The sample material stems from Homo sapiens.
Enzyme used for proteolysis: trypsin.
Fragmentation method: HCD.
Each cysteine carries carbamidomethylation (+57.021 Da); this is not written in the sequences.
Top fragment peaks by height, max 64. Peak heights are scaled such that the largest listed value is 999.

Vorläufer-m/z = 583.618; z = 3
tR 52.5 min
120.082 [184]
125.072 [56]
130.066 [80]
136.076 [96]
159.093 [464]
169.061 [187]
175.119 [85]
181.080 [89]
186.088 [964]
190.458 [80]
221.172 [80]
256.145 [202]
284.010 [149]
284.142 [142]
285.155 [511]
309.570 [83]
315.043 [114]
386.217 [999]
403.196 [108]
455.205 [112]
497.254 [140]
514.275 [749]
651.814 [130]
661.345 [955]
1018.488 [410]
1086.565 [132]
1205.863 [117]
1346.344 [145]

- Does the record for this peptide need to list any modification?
  Nope.

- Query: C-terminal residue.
  R, that is, arginine.

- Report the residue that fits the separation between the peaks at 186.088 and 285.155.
  A gap of 99.067 fits valine (V), residue mass 99.068.

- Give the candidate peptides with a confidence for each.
  GQVYPWGNWFQPNR [99%]

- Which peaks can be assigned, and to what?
  175.119 (y1) | 386.217 (y3) | 514.275 (y4) | 661.345 (y5) | 1018.488 (y8) | 186.088 (b2) | 285.155 (b3) | 497.254 (y4-NH3) | 169.061 (b2-NH3) | 256.145 (internal PW-CO) | 284.142 (internal PW) | 455.205 (internal PWGN) | 120.082 (Imm-F) | 136.076 (Imm-Y) | 159.093 (Imm-W)

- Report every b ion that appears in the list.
  b2 and b3.

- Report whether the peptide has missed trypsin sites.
  There are none.

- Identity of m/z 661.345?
  That's y5 at m/z 661.345, in other words the last 5 residues (FQPNR), charge 1+.

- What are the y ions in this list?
  y1, y3, y4, y5 and y8.